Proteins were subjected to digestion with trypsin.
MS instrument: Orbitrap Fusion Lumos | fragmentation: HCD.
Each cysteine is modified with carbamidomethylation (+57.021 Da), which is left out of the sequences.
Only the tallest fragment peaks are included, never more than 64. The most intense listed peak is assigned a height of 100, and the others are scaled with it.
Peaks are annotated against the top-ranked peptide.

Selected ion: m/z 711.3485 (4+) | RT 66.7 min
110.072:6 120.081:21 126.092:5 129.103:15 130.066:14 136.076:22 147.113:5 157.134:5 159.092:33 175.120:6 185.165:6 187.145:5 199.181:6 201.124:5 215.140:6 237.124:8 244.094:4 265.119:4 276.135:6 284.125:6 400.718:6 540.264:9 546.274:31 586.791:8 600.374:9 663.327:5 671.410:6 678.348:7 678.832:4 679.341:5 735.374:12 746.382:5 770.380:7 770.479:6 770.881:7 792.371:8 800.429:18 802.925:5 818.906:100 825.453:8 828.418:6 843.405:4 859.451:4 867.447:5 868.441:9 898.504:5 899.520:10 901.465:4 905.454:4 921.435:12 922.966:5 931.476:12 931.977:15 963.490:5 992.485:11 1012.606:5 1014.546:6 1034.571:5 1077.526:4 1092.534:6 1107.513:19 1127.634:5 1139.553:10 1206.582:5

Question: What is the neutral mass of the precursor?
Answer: Neutral mass = 4 × (m/z − 1.00728) = 2841.365 Da.

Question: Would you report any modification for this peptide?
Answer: No reportable modification.

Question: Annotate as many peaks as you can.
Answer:
| m/z | ion |
|---|---|
| 175.120 | y1 |
| 663.327 | y5 |
| 792.371 | y6 |
| 905.454 | y7 |
| 992.485 | y8 |
| 1139.553 | y9 |
| 770.380 | y13++ |
| 818.906 | y14++ |
| 546.274 | y14+++ |
| 868.441 | y15++ |
| 265.119 | b2 |
| 678.348 | b6 |
| 921.435 | b9 |
| 1107.513 | b10 |
| 1206.582 | b11 |
| 237.124 | a2 |
| 187.145 | TL-CO internal |
| 201.124 | SI internal |
| 215.140 | TL internal |
| 244.094 | ADG internal |
| 284.125 | PGE internal |
| 120.081 | imm(F) |
| 136.076 | imm(Y) |
| 159.092 | imm(W) |
| 770.881 | y13++ isotope |

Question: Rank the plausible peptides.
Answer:
  TYDKAVADGWVPGETLFSIEEACKR - near certain

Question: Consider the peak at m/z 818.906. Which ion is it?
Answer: The signal at m/z 818.906 corresponds to y14++, namely the last 14 residues (PGETLFSIEEACKR), charge 2+.

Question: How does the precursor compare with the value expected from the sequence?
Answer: We calculate m/z 711.3484, so the error is +0.2 ppm.

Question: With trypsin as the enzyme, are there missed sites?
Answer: Uncut after K4 and K24; total 2.

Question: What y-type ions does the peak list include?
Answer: y1, y5, y6, y7, y8, y9, y13, y14 and y15.